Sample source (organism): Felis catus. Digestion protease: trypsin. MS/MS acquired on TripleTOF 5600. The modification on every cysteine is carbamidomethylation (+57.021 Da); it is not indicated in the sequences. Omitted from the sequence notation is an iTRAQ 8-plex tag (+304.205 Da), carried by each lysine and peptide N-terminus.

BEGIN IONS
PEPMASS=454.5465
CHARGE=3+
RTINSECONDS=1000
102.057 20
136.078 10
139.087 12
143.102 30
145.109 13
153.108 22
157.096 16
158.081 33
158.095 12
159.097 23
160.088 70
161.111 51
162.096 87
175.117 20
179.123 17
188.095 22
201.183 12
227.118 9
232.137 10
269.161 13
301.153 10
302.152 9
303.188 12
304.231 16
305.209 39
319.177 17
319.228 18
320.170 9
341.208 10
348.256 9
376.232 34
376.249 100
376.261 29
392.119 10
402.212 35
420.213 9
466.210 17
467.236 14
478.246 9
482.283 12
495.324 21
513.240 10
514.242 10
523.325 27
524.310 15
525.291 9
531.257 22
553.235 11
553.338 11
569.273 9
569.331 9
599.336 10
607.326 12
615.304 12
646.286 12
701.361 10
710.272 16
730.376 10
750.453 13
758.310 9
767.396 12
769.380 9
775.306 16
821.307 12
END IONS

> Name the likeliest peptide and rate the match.
AFEDEM(ox)SGR - 99%

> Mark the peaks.
y1-NH3 158.10
y3(2+) 160.09
y1 175.12
y2 232.14
y3-NH3 302.15
intact tag 305.21
y3 319.18
a1 348.26
b1 376.25
y4 466.21
a2 495.32
b2 523.33
y6 710.27
b4 767.40
y7-H2O 821.31